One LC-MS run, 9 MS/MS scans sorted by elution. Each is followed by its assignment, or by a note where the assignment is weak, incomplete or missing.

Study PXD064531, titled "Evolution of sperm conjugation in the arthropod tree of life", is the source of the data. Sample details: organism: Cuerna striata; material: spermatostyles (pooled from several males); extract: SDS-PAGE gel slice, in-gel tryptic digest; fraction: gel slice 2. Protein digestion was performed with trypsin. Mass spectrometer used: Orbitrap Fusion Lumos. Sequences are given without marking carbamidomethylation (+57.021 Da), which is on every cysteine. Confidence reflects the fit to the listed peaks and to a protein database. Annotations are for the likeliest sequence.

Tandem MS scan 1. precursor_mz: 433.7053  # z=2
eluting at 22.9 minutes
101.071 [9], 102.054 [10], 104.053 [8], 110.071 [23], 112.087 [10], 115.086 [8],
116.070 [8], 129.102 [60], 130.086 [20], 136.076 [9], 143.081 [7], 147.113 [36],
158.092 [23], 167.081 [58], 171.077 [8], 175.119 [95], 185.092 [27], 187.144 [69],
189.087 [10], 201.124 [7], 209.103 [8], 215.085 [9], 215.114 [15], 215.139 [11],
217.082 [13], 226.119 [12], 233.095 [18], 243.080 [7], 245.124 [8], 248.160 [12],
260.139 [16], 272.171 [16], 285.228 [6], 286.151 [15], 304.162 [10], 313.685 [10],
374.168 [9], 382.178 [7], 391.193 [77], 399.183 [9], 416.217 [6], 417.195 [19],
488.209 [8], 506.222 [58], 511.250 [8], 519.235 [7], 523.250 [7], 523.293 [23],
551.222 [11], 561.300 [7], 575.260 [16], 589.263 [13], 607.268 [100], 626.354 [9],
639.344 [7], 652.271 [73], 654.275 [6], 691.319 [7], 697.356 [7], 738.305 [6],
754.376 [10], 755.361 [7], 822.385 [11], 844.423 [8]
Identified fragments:
175.119 → y1
158.092 → y1-NH3
286.151 → y2-H2O
112.087 → immonium R-NH3
304.162 → y2
102.054 → immonium E
399.183 → b4-NH3
104.053 → immonium M
416.217 → b4
738.305 → y6
Peptide call: KESAM(+15.99)ER, probability 70%
Measured neutral mass: 865.396 Da

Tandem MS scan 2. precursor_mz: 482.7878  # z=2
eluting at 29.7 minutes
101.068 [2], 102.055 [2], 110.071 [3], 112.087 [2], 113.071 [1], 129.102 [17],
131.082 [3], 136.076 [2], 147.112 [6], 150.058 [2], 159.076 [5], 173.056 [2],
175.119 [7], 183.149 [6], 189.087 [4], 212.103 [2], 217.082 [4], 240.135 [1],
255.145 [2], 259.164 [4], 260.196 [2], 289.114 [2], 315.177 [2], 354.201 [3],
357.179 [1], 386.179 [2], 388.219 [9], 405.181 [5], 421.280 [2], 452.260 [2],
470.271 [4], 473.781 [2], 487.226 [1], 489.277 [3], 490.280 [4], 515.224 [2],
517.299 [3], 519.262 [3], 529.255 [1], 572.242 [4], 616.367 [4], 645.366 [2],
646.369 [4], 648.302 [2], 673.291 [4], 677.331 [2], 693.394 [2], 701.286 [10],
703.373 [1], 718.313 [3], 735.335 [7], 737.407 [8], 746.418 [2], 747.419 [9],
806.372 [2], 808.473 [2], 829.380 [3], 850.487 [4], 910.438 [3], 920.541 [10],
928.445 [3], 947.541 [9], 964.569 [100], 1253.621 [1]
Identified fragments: no ion series assigned
Peptide call: no peptide assigned
Measured neutral mass: 963.561 Da
A peptide near this m/z would explain some peaks: NRDEGEKVEQLK [z=3] - y1 147.112, y2 260.196, b3 386.179, b4 515.224, y4 517.299, b5 572.242, y5 616.367, b6 701.286, b7 829.380, b8 928.445

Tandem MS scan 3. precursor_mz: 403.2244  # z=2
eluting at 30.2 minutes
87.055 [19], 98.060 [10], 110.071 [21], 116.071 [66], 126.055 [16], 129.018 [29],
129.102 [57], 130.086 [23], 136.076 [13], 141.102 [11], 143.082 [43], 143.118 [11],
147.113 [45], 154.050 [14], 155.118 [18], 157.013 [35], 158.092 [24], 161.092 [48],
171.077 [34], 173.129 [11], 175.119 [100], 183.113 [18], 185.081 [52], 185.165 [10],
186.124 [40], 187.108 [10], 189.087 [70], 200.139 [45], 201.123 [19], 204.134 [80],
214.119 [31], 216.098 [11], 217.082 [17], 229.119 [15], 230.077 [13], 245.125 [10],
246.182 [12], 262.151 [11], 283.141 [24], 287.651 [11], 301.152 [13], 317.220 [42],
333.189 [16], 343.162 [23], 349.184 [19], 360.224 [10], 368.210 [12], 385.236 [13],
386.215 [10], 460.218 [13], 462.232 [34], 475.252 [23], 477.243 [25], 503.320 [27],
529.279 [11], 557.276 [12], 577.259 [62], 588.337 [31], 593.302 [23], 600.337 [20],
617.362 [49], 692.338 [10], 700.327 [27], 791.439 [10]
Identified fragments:
204.134 → y2
189.087 → b2
129.102 → y1-H2O
617.362 → y6
161.092 → a2
147.113 → y1
317.220 → y3
186.124 → y2-H2O
171.077 → b2-H2O
503.320 → y5
283.141 → int. NVS-H2O
130.086 → y1-NH3
600.337 → y6-NH3
87.055 → immonium N
301.152 → int. NVS
187.108 → y2-NH3
Peptide call: STNVSLGK, probability 80%
Measured neutral mass: 804.434 Da

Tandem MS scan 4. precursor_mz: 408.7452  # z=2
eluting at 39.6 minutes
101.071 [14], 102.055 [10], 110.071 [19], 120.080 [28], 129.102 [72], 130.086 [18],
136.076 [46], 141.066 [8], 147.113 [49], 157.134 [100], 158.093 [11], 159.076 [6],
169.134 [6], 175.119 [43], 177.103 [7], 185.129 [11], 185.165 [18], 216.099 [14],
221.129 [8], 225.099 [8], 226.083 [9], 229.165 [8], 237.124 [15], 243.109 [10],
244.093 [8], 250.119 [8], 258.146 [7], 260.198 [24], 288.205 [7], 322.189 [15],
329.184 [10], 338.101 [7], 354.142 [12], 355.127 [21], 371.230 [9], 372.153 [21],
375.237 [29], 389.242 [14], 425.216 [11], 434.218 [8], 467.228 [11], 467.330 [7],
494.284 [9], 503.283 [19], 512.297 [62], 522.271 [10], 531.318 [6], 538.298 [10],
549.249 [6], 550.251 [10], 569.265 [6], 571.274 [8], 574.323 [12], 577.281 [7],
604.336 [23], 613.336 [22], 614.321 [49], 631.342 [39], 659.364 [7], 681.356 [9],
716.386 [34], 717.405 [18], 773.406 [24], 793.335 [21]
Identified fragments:
129.102 → y1-H2O
147.113 → y1
260.198 → y2
130.086 → y1-NH3
389.242 → y3
216.099 → b2
101.071 → immonium Q
329.184 → b3
102.055 → immonium E
371.230 → y3-H2O
Peptide call: SQLVEIK, probability 45%
Measured neutral mass: 815.476 Da

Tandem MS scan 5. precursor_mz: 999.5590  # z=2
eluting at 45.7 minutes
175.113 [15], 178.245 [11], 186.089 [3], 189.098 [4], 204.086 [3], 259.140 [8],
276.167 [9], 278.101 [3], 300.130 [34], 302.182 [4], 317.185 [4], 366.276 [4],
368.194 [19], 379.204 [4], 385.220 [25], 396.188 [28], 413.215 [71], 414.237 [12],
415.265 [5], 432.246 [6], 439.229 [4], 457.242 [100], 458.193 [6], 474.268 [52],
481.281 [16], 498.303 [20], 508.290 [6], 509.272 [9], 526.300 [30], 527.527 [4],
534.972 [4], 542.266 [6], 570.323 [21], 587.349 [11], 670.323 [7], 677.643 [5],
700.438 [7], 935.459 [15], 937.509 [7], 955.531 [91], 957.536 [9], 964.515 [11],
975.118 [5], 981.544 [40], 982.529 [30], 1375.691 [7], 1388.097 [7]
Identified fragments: no ion series assigned
Peptide call: unidentified
Measured neutral mass: 1997.103 Da

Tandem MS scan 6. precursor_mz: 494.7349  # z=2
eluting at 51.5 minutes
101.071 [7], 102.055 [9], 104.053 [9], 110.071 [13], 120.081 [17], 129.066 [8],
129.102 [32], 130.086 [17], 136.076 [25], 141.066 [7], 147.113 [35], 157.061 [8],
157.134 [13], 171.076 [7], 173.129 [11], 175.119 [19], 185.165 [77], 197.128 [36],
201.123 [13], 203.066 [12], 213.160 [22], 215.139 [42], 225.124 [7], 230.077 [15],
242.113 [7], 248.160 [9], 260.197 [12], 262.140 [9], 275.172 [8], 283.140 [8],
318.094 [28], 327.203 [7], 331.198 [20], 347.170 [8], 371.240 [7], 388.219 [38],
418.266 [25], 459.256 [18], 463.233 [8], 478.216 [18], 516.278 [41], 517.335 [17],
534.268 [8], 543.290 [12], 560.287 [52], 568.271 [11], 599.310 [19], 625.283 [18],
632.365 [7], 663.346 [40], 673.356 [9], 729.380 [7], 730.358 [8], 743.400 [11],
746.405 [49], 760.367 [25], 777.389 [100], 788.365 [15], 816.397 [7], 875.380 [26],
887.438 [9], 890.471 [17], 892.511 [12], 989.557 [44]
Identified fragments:
147.113 → y1
129.102 → y1-H2O
875.380 → y7
136.076 → immonium Y
625.283 → y5
478.216 → y4
130.086 → y1-NH3
120.081 → immonium F
201.123 → b2
173.129 → a2
102.055 → immonium E
262.140 → y2
Peptide call: ISYFSEDK, probability 85%
PTMs: none
Chemical formula: C45H65N9O16
Error: +0.3 ppm
Matched intensity: 18%
Backbone bonds with an ion: 6 of 7
Measured neutral mass: 987.455 Da
Apparently also in the isolation window: VINFGAGPSK [z=2] - b2 213.160, b3 327.203, y3 331.198, y4 388.219, y5 459.256, y6 516.278, y7 663.346, y8 777.389, y9 890.471

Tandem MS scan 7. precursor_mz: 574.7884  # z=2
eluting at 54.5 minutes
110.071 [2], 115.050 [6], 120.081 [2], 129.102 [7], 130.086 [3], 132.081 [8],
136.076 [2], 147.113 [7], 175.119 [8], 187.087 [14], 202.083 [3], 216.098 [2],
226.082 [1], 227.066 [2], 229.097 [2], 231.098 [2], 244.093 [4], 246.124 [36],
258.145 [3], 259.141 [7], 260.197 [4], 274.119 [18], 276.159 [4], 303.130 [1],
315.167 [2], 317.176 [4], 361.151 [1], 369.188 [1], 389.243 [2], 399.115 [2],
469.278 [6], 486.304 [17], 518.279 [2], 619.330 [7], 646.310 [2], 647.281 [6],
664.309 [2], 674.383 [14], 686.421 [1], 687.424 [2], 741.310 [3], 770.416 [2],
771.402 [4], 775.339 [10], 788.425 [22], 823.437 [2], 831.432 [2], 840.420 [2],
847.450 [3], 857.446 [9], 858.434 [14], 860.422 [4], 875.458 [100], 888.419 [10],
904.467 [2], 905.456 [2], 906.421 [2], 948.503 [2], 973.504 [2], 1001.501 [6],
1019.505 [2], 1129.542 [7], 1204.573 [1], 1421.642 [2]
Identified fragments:
875.458 → y8
246.124 → a2
788.425 → y7
274.119 → b2
486.304 → y4
674.383 → y6
858.434 → y8-NH3
857.446 → y8-H2O
175.119 → y1
259.141 → y2-NH3
469.278 → y4-NH3
771.402 → y7-NH3
202.083 → int. SN
216.098 → int. NT
770.416 → y7-H2O
361.151 → b3
303.130 → int. SNT
Peptide call: SWSNTSPLTR, probability 95%
PTMs: none
Chemical formula: C49H77N15O17
Error: +0.1 ppm
Matched intensity: 61%
Backbone bonds with an ion: 5 of 9
Measured neutral mass: 1147.562 Da

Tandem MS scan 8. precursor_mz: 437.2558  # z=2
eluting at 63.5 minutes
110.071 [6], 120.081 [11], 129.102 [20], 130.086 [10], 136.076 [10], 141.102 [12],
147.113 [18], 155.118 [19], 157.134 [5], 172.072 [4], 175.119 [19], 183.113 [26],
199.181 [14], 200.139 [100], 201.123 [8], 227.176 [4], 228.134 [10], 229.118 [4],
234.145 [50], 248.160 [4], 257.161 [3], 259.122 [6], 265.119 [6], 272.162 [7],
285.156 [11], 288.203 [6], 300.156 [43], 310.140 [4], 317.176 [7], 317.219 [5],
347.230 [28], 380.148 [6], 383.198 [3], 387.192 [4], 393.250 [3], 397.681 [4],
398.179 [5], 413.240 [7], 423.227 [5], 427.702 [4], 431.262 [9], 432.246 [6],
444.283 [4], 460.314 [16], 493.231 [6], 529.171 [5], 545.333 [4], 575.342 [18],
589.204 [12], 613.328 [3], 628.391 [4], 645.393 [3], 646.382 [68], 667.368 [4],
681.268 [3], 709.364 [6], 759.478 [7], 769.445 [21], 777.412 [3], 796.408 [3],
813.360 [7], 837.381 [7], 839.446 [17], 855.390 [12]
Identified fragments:
200.139 → a2
646.382 → y6
234.145 → y2
300.156 → int. IAD
347.230 → y3
183.113 → int. IS-H2O
129.102 → y1-H2O
147.113 → y1
575.342 → y5
460.314 → y4
199.181 → int. II-CO
228.134 → b2
130.086 → y1-NH3
201.123 → int. IS
413.240 → int. IADI
227.176 → int. II
229.118 → int. DI
Peptide call: NIADIISK, probability 85%
PTMs: none
Chemical formula: C38H68N10O13
Error: +0.4 ppm
Matched intensity: 58%
Backbone bonds with an ion: 6 of 7
Measured neutral mass: 872.497 Da

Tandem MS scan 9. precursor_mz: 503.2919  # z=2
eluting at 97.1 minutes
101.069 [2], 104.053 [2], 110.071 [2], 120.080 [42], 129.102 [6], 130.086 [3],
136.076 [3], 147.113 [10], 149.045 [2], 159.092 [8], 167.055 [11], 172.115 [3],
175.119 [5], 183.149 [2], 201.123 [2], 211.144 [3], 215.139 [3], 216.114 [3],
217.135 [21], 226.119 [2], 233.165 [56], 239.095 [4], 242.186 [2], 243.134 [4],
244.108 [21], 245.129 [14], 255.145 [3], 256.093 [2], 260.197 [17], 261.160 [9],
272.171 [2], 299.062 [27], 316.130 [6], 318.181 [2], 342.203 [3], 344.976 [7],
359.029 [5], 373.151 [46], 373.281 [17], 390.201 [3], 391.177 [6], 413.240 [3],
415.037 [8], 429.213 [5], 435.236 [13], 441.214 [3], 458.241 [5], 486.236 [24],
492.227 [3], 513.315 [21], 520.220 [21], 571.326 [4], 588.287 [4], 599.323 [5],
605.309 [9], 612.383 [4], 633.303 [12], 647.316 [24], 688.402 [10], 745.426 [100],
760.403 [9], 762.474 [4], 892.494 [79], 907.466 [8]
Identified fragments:
745.426 → y6
892.494 → y7
233.165 → a2
373.151 → int. GWE
120.080 → immonium F
486.236 → int. GWEI
244.108 → int. GW
520.220 → int. FGWE
373.281 → y3
260.197 → y2
633.303 → b5
147.113 → y1
688.402 → y5
261.160 → b2
605.309 → a5
159.092 → immonium W
391.177 → int. FGW
316.130 → int. WE
129.102 → y1-H2O
429.213 → int. WEI
243.134 → int. EI
130.086 → y1-NH3
216.114 → int. GW-CO
215.139 → int. EI-CO
242.186 → y2-H2O
318.181 → b3
Peptide call: IFGWEILK, probability 90%
PTMs: none
Chemical formula: C51H76N10O11
Error: -0.3 ppm
Matched intensity: 67%
Backbone bonds with an ion: 6 of 7
Measured neutral mass: 1004.569 Da